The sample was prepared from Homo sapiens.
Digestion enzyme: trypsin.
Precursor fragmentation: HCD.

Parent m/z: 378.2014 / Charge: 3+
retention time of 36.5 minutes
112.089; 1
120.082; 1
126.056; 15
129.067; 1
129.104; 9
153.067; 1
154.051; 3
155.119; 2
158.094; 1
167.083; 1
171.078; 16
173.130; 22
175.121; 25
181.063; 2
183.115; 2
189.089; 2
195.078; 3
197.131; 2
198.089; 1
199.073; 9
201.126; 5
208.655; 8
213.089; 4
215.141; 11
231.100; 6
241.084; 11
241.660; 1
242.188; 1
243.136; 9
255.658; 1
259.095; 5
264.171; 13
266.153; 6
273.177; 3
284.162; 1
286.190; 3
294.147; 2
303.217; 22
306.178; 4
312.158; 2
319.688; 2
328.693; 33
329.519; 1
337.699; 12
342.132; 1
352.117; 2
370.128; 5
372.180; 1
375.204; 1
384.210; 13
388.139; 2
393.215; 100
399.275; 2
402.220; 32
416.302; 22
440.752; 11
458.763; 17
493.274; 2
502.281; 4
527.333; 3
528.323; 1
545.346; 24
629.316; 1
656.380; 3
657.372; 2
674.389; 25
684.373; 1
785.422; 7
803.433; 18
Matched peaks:
ion	m/z
imm. R-NH3	112.09
y1-NH3	158.09
int(SL-CO)	173.13
y1	175.12
int(SL-H2O)	183.12
a2	189.09
b2-H2O	199.07
int(SL)	201.13
y3^2	208.66
int(LQ(deam)-CO)	215.14
int(Q(deam)E-CO)	231.10
int(Q(deam)E-H2O)	241.08
int(LK)	242.19
int(LQ(deam))	243.14
int(Q(deam)E)	259.10
y4-H2O^2	264.17
y4^2	273.18
y2-NH3	286.19
y2	303.22
y7^3	306.18
b3-H2O	312.16
y5-H2O^2	328.69
y5^2	337.70
int(Q(deam)EE-H2O)	370.13
int(LQ(deam)E)	372.18
int(Q(deam)EE)	388.14
y6-H2O^2	393.22
y3-NH3	399.28
y6^2	402.22
y3	416.30
y7^2	458.76
y8-H2O^2	493.27
y8^2	502.28
y4-H2O	527.33
y4-NH3	528.32
y4	545.35
y5-H2O	656.38
y5	674.39
y6-H2O	785.42
y6	803.43
Leading candidate: ESLQ(deam)EELKR (confidence 99%)
Chemical formula: C47H81N13O19; Calculated mass: 1131.5772 Da; Precursor error: +4.6 ppm; Explained intensity: 81%; Cleavages seen: 8 of 8; Protein's organism: Homo sapiens; Measured neutral mass: 1131.582 Da; Order taken from the database: none